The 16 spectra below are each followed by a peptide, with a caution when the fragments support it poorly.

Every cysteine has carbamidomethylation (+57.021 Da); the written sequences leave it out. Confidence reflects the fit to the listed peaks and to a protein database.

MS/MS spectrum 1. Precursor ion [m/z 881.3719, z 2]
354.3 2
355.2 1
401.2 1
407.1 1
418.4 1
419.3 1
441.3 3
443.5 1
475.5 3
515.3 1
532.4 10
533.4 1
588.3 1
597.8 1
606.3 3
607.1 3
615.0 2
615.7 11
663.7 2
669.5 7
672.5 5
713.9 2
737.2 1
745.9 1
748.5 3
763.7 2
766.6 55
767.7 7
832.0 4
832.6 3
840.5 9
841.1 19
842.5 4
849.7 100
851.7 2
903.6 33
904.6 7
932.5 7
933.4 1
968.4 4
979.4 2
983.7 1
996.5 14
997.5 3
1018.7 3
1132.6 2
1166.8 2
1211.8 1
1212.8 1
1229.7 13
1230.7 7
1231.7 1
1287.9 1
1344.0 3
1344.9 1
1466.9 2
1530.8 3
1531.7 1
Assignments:
418.4 → y4
475.5 → y5 +G
532.4 → y6 +G
669.5 → y7 +H
766.6 → y8 +P
903.6 → y9 +H
1018.7 → y10 +D
1229.7 → y12 +PN
615.7 → y12(2+)
672.5 → y13(2+) +N
996.5 → b9
1230.7 → b11 +PH
1530.8 → b15
748.5 → y8-18
842.5 → b8-17
767.7 → y8 M+1
904.6 → y9 M+1
997.5 → b9 M+1
1231.7 → b11 M+1
1531.7 → b15 M+1
Assignment: (+27.99)-GSVM(+15.99)NPNDHPHGGGEGR [80%]

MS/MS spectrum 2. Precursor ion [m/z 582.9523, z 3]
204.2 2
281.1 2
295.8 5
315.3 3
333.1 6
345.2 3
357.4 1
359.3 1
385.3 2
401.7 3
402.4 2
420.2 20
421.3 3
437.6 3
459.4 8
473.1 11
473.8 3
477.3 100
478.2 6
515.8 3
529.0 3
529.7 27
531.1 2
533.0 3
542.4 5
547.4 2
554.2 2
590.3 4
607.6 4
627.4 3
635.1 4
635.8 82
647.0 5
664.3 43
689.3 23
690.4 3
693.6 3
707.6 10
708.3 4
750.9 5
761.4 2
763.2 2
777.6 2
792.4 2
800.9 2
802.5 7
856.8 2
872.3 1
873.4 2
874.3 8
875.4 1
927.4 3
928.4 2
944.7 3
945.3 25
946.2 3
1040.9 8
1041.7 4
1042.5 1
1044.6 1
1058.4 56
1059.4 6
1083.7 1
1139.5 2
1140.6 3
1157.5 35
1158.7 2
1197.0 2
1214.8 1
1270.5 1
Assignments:
204.2 → y2 +GK
333.1 → y3 +E
420.2 → y4 +S
477.3 → y5 +G
590.3 → y6 +I
295.8 → y6(2+)
689.3 → y7 +V
802.5 → y8 +L
401.7 → y8(2+)
873.4 → y9 +A
1083.7 → y11 +PL
542.4 → y11(2+)
1214.8 → y12 +M
750.9 → y15(2+) +DGN
874.3 → b8
945.3 → b9 +A
473.1 → b9(2+)
1058.4 → b10 +L
529.7 → b10(2+)
1157.5 → b11 +V
635.8 → b12(2+) +I
707.6 → b14(2+) +GS
800.9 → b16(2+) +EG
927.4 → b9-18
1139.5 → b11-18
664.3 → b13(2+) or b6
421.3 → y4 M+1
478.2 → y5 M+1
690.4 → y7 M+1
875.4 → b8 M+1
928.4 → b9-18 M+1
946.2 → b9 M+1
1059.4 → b10 M+1
1158.7 → b11 M+1
Assignment: N(+0.98)MDGNMPLALVIGSEGK [95%]
Precursor error: +1.3 ppm; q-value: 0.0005; Source protein: Putative TrmH family tRNA/rRNA methyltransferase YacO (yacO, Q06753)

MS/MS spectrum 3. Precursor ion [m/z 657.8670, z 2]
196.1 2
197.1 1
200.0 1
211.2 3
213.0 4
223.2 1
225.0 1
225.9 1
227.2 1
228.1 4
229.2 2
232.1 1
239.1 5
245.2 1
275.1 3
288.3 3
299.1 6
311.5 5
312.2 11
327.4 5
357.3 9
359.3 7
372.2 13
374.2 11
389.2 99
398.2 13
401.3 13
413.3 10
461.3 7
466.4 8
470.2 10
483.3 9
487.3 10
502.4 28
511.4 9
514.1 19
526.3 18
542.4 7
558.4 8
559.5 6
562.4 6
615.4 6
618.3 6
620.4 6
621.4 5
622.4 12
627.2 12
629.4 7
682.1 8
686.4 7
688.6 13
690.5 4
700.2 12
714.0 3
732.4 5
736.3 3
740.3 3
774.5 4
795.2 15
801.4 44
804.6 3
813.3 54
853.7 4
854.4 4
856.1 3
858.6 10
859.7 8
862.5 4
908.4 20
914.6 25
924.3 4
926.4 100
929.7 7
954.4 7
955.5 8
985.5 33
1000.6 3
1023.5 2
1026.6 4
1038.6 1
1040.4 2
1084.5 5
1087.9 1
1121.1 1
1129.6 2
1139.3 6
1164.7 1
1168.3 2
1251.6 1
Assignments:
275.1 → y2 +QK
389.2 → y3 +N
502.4 → y4 +L
615.4 → y5 +I
686.4 → y6 +A
801.4 → y7 +D
914.6 → y8 +I
985.5 → y9 +A
1084.5 → y10 +V
401.3 → b4
514.1 → b5 +I
629.4 → b6 +D
700.2 → b7 +A
813.3 → b8 +I
926.4 → b9 +L
372.2 → y3-17
213.0 → b2-18
312.2 → b3-18
795.2 → b8-18
908.4 → b9-18
Assignment: (+42.01)-TSVAIDAILNQK [90%]
Precursor error: +0.3 ppm; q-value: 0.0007; Source protein: ATP synthase subunit alpha (atpA, P37808)

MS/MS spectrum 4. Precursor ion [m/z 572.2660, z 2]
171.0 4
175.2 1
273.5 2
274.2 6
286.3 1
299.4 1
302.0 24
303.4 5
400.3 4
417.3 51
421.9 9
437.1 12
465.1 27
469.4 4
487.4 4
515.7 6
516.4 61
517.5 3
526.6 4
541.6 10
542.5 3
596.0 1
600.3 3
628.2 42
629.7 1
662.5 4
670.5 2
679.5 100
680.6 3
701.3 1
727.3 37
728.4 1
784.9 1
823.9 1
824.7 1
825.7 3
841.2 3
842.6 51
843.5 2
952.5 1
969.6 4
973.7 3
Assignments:
175.2 → y1 +R
303.4 → y2 +Q
417.3 → y3 +N
516.4 → y4 +V
679.5 → y5 +Y
842.6 → y6 +Y
421.9 → y6(2+)
973.7 → y7 +M
487.4 → y7(2+)
171.0 → b2 +(+26.02)-SG
302.0 → b3 +M
465.1 → b4 +Y
628.2 → b5 +Y
727.3 → b6 +V
969.6 → b8 +NQ
400.3 → y3-17
662.5 → y5-17
825.7 → y6-17
274.2 → a3
600.3 → a5
517.5 → y4 M+1
680.6 → y5 M+1
728.4 → b6 M+1
843.5 → y6 M+1
Assignment: (+26.02)-SGMYYVNQR [90%]
Precursor error: -0.4 ppm; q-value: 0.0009; Source protein: Small ribosomal subunit protein uS2 (rpsB, P21464)

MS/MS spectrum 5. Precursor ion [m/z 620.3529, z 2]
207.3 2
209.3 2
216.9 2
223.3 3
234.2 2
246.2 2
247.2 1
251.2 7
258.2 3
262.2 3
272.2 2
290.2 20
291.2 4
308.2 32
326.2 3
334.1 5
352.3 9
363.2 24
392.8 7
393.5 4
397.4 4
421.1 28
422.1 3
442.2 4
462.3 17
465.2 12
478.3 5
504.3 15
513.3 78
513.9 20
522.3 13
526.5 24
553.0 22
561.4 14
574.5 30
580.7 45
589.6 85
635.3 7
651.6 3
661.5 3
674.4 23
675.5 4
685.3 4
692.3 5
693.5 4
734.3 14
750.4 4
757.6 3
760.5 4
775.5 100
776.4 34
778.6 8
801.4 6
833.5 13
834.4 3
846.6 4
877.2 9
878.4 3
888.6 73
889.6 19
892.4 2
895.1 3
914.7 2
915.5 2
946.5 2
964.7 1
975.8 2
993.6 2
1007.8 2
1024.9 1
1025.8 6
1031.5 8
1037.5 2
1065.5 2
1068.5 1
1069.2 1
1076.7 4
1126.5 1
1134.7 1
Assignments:
363.2 → y3 +SEK
462.3 → y4 +V
561.4 → y5 +V
674.4 → y6 +I
775.5 → y7 +T
888.6 → y8 +I
513.3 → y9(2+) +H
352.3 → b3 +(+26.02)-TSH
465.2 → b4 +I
778.6 → b7 +TIV
258.2 → y2-18
504.3 → y9-18(2+)
661.5 → b6-18
760.5 → b7-18
675.5 → y6 M+1
776.4 → y7 M+1
889.6 → y8 M+1
Assignment: (+26.02)-TSHITIVVSEK [80%]

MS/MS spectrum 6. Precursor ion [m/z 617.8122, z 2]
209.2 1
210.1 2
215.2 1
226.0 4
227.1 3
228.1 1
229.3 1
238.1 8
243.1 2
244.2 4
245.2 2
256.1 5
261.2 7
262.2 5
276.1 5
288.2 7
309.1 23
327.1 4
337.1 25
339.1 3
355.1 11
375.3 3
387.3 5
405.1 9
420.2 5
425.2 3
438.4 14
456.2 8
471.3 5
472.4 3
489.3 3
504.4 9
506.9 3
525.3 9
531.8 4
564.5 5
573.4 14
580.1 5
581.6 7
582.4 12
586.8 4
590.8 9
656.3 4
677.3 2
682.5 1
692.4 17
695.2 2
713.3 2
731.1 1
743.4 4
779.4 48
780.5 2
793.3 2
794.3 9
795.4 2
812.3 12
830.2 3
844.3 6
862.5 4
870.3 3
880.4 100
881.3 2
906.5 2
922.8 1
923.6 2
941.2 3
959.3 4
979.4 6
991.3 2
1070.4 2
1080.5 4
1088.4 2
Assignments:
276.1 → y2 +EK
405.1 → y3 +E
504.4 → y4 +V
692.4 → y6 +ST
779.4 → y7 +S
880.4 → y8 +T
979.4 → y9 +V
1080.5 → y10 +T
256.1 → b3 +(+26.02)-AGT
355.1 → b4 +V
456.2 → b5 +T
830.2 → b9
959.3 → b10 +E
387.3 → y3-18
862.5 → y8-18
238.1 → b3-18
337.1 → b4-18
438.4 → b5-18
525.3 → b6-18
812.3 → b9-18
1070.4 → b11-18
327.1 → a4
780.5 → y7 M+1
881.3 → y8 M+1
Assignment: (+26.02)-AGTVTSSTVEEK [75%]

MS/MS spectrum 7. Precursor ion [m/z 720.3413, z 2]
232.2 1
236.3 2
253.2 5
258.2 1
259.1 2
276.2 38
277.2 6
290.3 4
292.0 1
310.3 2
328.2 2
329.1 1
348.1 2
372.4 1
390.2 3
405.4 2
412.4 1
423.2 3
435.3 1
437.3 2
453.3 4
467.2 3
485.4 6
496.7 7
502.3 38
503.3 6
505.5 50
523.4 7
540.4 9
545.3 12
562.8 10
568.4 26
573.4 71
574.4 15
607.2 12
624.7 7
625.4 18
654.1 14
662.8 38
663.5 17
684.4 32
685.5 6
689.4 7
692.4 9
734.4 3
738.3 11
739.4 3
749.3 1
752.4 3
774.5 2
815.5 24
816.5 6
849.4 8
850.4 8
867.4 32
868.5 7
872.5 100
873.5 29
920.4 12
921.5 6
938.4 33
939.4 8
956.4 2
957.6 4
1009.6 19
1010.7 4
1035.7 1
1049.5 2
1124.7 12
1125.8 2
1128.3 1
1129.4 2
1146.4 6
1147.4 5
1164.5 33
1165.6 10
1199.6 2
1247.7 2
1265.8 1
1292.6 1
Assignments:
276.2 → y2 +TR
405.4 → y3 +E
502.3 → y4 +P
573.4 → y5 +A
815.5 → y7 +IE
872.5 → y8 +G
1009.6 → y9 +H
505.5 → y9(2+)
1124.7 → y10 +D
562.8 → y10(2+)
662.8 → y12(2+) +SI
568.4 → b5
625.4 → b6 +G
738.3 → b7 +I
867.4 → b8 +E
938.4 → b9 +A
1164.5 → b11 +PE
485.4 → y4-17
654.1 → y12-18(2+)
607.2 → b6-18
849.4 → b8-18
920.4 → b9-18
1146.4 → b11-18
540.4 → a5
503.3 → y4 M+1
574.4 → y5 M+1
739.4 → b7 M+1
816.5 → y7 M+1
868.5 → b8 M+1
873.5 → y8 M+1
939.4 → b9 M+1
1010.7 → y9 M+1
1125.8 → y10 M+1
1165.6 → b11 M+1
Assignment: N(+0.98)SIDHGIEAPETR [99%]
Precursor error: -0.5 ppm; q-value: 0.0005; Source protein: Chemotaxis protein CheA (cheA, P29072)

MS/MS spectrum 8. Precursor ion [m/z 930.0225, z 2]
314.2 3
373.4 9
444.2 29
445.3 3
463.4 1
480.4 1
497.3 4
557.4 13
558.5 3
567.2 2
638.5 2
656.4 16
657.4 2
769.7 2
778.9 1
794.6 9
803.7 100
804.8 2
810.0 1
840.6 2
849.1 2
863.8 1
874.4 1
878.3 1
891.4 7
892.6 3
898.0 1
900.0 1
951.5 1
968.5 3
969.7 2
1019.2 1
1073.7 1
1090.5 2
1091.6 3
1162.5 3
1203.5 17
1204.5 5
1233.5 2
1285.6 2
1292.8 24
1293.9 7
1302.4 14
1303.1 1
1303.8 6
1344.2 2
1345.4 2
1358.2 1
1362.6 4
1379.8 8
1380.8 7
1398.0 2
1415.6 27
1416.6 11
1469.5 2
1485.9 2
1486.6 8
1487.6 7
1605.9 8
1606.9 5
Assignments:
373.4 → y3 +PTR
444.2 → y4 +A
557.4 → y5 +I
656.4 → y6 +V
840.6 → y8 +AI
968.5 → y9 +Q
1292.8 → y12 +PNI
1379.8 → y13 +S
1605.9 → y15 +PE
803.7 → y15(2+)
567.2 → b5
891.4 → b8 +PNI
1090.5 → b10 +QA
1203.5 → b11 +I
1302.4 → b12 +V
1415.6 → b13 +I
1486.6 → b14 +A
794.6 → y15-18(2+)
445.3 → y4 M+1
558.5 → y5 M+1
657.4 → y6 M+1
892.6 → b8 M+1
969.7 → y9 M+1
1204.5 → b11 M+1
1293.9 → y12 M+1
1380.8 → y13 M+1
1416.6 → b13 M+1
1487.6 → b14 M+1
1606.9 → y15 M+1
Assignment: (+26.02)-INPESPNIQAIVIAPTR [85%]
Precursor error: -0.4 ppm; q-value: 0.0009; Source protein: DEAD-box ATP-dependent RNA helicase CshA (cshA, P96614)

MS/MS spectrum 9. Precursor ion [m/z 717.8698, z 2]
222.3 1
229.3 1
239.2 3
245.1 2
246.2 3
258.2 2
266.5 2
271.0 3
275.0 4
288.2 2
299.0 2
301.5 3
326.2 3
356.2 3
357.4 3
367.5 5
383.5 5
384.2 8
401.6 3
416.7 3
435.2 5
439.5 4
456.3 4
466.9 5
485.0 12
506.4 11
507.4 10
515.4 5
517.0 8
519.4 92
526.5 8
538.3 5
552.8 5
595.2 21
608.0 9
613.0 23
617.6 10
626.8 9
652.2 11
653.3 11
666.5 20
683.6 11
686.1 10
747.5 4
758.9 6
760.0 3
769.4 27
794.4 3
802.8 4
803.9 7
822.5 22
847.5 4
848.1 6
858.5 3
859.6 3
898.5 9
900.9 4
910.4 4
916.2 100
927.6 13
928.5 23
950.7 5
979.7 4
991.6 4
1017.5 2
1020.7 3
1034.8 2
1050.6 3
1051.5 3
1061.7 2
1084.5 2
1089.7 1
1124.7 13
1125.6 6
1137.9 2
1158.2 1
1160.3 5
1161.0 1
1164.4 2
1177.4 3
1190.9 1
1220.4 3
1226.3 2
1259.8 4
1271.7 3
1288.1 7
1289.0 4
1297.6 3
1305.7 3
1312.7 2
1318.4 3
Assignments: none made
Assignment: none found

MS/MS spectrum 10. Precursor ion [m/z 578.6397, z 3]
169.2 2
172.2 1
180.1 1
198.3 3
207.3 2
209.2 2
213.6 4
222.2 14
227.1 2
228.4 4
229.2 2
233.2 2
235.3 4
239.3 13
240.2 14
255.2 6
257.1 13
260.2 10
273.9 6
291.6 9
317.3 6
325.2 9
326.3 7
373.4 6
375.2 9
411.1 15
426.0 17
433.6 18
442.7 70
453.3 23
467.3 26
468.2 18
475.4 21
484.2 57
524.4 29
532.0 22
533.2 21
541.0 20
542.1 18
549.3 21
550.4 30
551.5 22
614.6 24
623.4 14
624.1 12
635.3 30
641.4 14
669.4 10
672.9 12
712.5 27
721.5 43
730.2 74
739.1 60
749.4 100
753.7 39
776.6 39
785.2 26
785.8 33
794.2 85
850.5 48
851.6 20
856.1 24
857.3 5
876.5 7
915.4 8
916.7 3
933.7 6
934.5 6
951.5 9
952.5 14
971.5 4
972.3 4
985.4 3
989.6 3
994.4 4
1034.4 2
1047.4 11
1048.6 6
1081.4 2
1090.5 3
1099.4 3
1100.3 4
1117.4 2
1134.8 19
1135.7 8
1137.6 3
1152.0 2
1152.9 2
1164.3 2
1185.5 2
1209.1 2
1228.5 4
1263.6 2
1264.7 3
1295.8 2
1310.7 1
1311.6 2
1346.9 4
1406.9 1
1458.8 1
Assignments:
260.2 → y2 +LK
373.4 → y3 +I
635.3 → y5 +FD
749.4 → y6 +N
375.2 → y6(2+)
850.5 → y7 +T
426.0 → y7(2+)
951.5 → y8 +T
739.1 → y13(2+)
257.1 → b2 +KQ
453.3 → b4 +PV
227.1 → b4(2+)
291.6 → b5(2+) +Q(+0.98)
669.4 → b6 +S
442.7 → b8(2+) +NT
985.4 → b9 +T
1099.4 → b10 +N
550.4 → b10(2+)
624.1 → b11(2+) +F
794.2 → b14(2+) +DIL
467.3 → y8-18(2+)
524.4 → y9-18(2+)
239.3 → b2-18
240.2 → b2-17
484.2 → b9-18(2+)
1228.5 → b11-18
641.4 → y11(2+) or a6
851.6 → y7 M+1
Assignment: KQPVQ(+0.98)SNTTNFDILK [98%]
Precursor error: -1.3 ppm; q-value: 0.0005; Source protein: Cell cycle protein GpsB (gpsB, P0CI74)

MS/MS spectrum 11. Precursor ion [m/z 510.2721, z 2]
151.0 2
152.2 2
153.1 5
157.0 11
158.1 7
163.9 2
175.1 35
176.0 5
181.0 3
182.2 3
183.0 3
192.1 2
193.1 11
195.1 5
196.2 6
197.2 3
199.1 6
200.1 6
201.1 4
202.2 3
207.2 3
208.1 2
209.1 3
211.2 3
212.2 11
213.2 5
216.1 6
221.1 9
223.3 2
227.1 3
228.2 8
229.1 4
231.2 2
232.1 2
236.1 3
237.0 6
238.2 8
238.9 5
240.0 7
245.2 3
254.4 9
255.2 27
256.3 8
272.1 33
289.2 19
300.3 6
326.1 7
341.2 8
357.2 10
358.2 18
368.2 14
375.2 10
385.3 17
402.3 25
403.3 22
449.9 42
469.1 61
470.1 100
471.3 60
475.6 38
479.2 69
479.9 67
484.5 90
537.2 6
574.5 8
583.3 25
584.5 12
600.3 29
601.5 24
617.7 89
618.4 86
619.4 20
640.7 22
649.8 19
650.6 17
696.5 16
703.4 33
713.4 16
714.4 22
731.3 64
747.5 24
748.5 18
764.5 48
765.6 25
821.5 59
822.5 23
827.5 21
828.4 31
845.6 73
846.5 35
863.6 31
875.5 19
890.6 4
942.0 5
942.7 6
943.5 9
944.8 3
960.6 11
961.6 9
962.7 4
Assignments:
175.1 → y1 +R
289.2 → y2 +N
402.3 → y3 +I
617.7 → y5 +TN
764.5 → y6 +F
821.5 → y7 +G
199.1 → b1 +(+42.01)-R
731.3 → b6
845.6 → b7 +N
747.5 → y6-17
238.2 → b2-18
713.4 → b6-18
714.4 → b6-17
827.5 → b7-18
228.2 → a2
375.2 → a3
385.3 → b3-18 or y3-17
600.3 → b5-18 or y5-17
765.6 → y6 M+1
822.5 → y7 M+1
846.5 → b7 M+1
Assignment: (+42.01)-RGFTNINR [90%]
Precursor error: -1.2 ppm; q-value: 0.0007; Source protein: Large ribosomal subunit protein uL15 (rplO, P19946)

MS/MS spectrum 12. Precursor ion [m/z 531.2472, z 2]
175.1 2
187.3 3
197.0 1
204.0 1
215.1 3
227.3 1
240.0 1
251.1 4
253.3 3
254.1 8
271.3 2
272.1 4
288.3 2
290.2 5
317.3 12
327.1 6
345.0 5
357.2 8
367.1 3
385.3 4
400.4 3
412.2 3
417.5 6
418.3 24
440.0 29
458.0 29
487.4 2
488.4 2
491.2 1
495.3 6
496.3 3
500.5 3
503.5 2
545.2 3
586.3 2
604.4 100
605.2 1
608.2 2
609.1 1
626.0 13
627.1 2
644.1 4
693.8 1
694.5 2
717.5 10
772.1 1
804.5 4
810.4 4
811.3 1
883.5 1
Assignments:
175.1 → y1 +R
290.2 → y2 +D
418.3 → y3 +Q
604.4 → y5 +SV
717.5 → y6 +I
804.5 → y7 +S
345.0 → b3 +(+27.99)-DNS
458.0 → b4 +I
545.2 → b5 +S
272.1 → y2-18
586.3 → y5-18
327.1 → b3-18
317.3 → a3
605.2 → y5 M+1
Assignment: (+27.99)-DNSISVQDR [90%]
Precursor error: +1.3 ppm; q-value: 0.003; Source protein: DNA topoisomerase 4 subunit B (parE, Q59192)

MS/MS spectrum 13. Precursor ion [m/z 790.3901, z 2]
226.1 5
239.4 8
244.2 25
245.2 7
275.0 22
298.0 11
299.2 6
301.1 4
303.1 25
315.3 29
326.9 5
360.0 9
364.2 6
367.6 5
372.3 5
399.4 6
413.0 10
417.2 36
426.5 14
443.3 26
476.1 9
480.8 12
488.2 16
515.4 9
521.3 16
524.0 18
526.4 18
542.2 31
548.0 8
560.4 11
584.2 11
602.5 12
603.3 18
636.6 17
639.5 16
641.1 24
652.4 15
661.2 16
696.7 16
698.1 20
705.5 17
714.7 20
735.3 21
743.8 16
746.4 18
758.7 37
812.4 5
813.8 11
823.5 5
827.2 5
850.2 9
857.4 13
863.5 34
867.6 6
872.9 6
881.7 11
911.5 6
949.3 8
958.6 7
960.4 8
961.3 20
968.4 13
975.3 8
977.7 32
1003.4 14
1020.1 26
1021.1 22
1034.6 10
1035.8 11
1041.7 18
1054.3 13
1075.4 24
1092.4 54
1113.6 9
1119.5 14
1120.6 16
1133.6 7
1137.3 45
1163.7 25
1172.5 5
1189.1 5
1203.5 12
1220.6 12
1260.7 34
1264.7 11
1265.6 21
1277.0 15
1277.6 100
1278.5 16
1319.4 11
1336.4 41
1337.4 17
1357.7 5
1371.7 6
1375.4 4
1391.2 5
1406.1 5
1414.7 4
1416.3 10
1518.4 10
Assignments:
244.2 → y2 +PK
315.3 → y3 +A
443.3 → y4 +Q
542.2 → y5 +V
705.5 → y6 +Y
863.5 → y8 +GT
977.7 → y9 +N
1092.4 → y10 +D
1163.7 → y11 +A
1220.6 → y12 +G
1277.6 → y13 +G
639.5 → y13(2+)
303.1 → b2 +(+26.02)-IY
360.0 → b3 +G
417.2 → b4 +G
488.2 → b5 +A
603.3 → b6 +D
1137.3 → b11
1265.6 → b12 +Q
1336.4 → b13 +A
226.1 → y2-18
960.4 → y9-17
1075.4 → y10-17
1203.5 → y12-17
399.4 → b4-18
857.4 → b9-18
1119.5 → b11-18
275.0 → a2
1278.5 → y13 M+1
1337.4 → b13 M+1
Assignment: (+26.02)-IYGGADNGTYVQAPK [90%]
Precursor error: -1.4 ppm; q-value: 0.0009; Source protein: Methyl-accepting chemotaxis protein McpB (mcpB, P39215)

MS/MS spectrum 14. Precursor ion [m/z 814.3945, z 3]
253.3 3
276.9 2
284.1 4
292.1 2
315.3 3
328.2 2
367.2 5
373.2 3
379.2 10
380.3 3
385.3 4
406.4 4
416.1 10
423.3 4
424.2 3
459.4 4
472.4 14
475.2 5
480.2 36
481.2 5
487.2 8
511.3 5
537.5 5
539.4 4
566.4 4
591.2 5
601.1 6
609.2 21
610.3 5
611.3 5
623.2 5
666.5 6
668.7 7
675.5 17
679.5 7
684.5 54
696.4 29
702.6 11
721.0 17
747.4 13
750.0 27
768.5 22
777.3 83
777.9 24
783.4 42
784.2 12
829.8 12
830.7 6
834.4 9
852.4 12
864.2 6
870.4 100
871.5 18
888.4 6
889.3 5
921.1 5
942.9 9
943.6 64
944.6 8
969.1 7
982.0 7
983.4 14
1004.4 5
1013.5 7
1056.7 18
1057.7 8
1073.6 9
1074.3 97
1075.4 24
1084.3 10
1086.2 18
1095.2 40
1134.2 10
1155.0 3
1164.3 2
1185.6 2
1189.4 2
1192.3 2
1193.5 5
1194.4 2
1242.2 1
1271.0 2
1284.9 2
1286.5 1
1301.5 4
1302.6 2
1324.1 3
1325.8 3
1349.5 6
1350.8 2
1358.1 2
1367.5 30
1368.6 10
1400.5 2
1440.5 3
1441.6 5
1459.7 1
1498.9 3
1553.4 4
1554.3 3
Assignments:
379.2 → y3 +GM(+15.99)R
480.2 → y4 +T
609.2 → y5 +E
696.4 → y6 +S
783.4 → y7 +S
983.4 → y9 +IS
1084.3 → y10 +T
1367.5 → y13 +PDA
684.5 → y13(2+)
750.0 → y14(2+) +M
921.1 → y17(2+) +TQL
1013.5 → y19(2+) +AN
1095.2 → y20(2+) +Y
253.3 → b2 +(+26.02)-IL
487.2 → b4 +YA
702.6 → b6 +NT
943.6 → b8 +QL
472.4 → b8(2+)
1074.3 → b9 +M
829.8 → b15(2+)
1134.2 → b21(2+)
591.2 → y5-18
852.4 → y8-18
675.5 → y13-18(2+)
1086.2 → y20-18(2+)
721.0 → b13-18(2+)
777.3 → b14-18(2+)
416.1 → b3 or b7(2+)
870.4 → y8 or y16(2+)
380.3 → y3 M+1
481.2 → y4 M+1
610.3 → y5 M+1
784.2 → y7 M+1
944.6 → b8 M+1
1075.4 → b9 M+1
1368.6 → y13 M+1
Assignment: (+26.02)-ILYANTQLMPDATISSSETGM(+15.99)R [85%]
Precursor error: +0.1 ppm; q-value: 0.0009; Source protein: DNA integrity scanning protein DisA (disA, P37573)

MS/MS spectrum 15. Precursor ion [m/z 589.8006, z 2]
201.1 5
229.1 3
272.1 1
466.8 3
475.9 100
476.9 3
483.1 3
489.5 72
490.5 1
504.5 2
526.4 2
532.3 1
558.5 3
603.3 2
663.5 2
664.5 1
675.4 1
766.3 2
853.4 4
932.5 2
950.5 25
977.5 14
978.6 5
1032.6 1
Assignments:
603.3 → y5
766.3 → y6 +Y
853.4 → y7 +S
950.5 → y8 +P
475.9 → y8(2+)
229.1 → b2 +N(+0.98)L
675.4 → b6
1032.6 → b9 +DEL
932.5 → y8-18
466.8 → y8-18(2+)
201.1 → a2
Assignment: N(+0.98)LPSYVDELK [99%]
Precursor error: -0.0 ppm; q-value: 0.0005; Source protein: 23S rRNA (guanosine(2553)-2'-O)-methyltransferase RlmP (rlmP, P94538)

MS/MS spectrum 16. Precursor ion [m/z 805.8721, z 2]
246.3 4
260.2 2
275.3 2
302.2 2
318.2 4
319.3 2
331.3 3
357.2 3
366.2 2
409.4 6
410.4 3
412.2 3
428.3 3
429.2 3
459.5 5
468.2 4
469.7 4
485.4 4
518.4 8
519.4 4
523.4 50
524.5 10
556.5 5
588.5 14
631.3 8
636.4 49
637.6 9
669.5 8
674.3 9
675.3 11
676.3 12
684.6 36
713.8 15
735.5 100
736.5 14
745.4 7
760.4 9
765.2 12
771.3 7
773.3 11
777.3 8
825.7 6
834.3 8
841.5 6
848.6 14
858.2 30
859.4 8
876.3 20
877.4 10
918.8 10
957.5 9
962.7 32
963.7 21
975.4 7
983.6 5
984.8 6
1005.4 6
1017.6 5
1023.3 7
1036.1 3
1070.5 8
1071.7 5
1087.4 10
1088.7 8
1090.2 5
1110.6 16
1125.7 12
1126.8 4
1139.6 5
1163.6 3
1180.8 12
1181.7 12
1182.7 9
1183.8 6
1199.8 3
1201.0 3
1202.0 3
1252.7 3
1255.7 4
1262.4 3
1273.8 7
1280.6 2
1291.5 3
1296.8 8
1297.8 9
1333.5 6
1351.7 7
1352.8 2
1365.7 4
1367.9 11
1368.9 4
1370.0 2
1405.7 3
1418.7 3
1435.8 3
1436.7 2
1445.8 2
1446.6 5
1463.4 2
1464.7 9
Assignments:
260.2 → y2 +LK
331.3 → y3 +A
459.5 → y4 +Q
588.5 → y5 +E
735.5 → y6 +F
1110.6 → y9 +M(+15.99)EV
1181.7 → y10 +A
1296.8 → y11 +D
777.3 → b7
876.3 → b8 +V
1280.6 → b11 +FEQ
1351.7 → b12 +A
1464.7 → b13 +L
1163.6 → y10-18
412.2 → b4-18
631.3 → b6-17
760.4 → b7-17
1446.6 → b13-18
736.5 → y6 M+1
877.4 → b8 M+1
1182.7 → y10 M+1
1352.8 → b12 M+1
Assignment: (+42.01)-TGNDAM(+15.99)EVFEQALK [70%]

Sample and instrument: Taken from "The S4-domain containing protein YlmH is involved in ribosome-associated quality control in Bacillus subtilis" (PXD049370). The origin of the sample is Bacillus subtilis subsp. subtilis str. 168. Enzymatic digestion was performed using trypsin. The mass spectrometer was Q Exactive Plus. Low-resolution MS/MS; allow 0.5 m/z on fragment masses.